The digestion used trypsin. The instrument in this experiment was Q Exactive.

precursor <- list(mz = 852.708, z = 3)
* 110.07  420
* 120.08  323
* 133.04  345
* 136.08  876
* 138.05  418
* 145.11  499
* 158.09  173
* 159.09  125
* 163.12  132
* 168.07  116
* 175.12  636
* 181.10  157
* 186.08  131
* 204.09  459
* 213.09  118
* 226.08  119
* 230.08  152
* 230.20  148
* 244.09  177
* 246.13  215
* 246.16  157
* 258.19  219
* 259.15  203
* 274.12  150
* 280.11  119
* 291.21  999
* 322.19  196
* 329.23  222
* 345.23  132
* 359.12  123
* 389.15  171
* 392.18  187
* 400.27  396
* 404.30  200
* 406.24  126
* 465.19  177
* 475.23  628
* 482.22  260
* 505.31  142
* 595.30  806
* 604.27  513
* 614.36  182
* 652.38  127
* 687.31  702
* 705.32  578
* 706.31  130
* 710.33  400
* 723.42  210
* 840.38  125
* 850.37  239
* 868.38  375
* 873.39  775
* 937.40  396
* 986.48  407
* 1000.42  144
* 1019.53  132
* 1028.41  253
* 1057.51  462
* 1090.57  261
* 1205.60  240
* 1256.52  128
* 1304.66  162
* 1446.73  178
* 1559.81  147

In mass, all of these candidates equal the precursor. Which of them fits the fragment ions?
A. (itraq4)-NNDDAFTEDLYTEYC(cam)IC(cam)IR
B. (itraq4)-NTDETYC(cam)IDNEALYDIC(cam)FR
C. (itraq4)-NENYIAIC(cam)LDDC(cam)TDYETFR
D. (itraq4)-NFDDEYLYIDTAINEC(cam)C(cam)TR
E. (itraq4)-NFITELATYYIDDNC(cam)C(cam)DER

The peptide is (itraq4)-NTDETYC(cam)IDNEALYDIC(cam)FR (B).

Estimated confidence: almost certain, 99%
Annotated peaks: 120.08 = imm F | 133.04 = imm C(cam) | 136.08 = imm Y | 145.11 = whole tag | 158.09 = y1-NH3 | 175.12 = y1 | 226.08 = int(NE-H2O) | 230.08 = int(DN) | 244.09 = int(NE) | 246.13 = int(C(cam)I-CO) | 259.15 = b1 | 274.12 = int(C(cam)I) | 322.19 = y2 | 359.12 = int(DNE) | 389.15 = int(C(cam)ID) | 392.18 = int(LYD) | 465.19 = y3-NH3 | 475.23 = b3 | 482.22 = y3 | 595.30 = y4 | 604.27 = b4 | 687.31 = b5-H2O | 705.32 = b5 | 710.33 = y5 | 840.38 = a6 | 850.37 = b6-H2O | 868.38 = b6 | 873.39 = y6 | 986.48 = y7 | 1000.42 = a7 | 1028.41 = b7 | 1057.51 = y8 | 1256.52 = b9